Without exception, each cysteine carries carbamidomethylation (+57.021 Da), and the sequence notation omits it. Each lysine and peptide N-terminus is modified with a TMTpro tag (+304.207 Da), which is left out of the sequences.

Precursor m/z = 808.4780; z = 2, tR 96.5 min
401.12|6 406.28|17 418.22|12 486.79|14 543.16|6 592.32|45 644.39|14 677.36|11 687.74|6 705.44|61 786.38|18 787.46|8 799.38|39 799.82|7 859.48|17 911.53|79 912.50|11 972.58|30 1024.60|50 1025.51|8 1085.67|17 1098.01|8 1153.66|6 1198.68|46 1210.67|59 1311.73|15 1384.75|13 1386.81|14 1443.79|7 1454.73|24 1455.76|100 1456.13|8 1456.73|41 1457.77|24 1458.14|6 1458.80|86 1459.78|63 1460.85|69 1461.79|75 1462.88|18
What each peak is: 418.22 y3 | 644.39 y5 | 911.53 y8 | 1024.60 y9 | 1153.66 y10 | 1210.67 y11 | 406.28 b1 | 592.32 b3 | 705.44 b4 | 859.48 b6 | 972.58 b7 | 1085.67 b8 | 1198.68 b9 | 1384.75 b10 | 401.12 y3-NH3 | 677.36 a4 | 799.38 precursor-H2O^2 | 912.50 y8 13C | 1025.51 y9 13C
Shortlist:
1. TGELPGLLIWGR (prob. 99%)
Molecular formula: C69[13C]7H123N17[15N]2O19 | Share of listed intensity explained: 47% | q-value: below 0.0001 | Species: Streptomyces formicae

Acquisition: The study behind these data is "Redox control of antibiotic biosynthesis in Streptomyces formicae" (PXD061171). Organism: Streptomyces formicae. Experimental condition: material: whole-cell biomass; medium: SFM agar; time: 5 days growth. Proteins were cut into peptides with trypsin. These are CID spectra acquired on Orbitrap Eclipse. Low-resolution MS/MS; allow 0.5 m/z on fragment masses.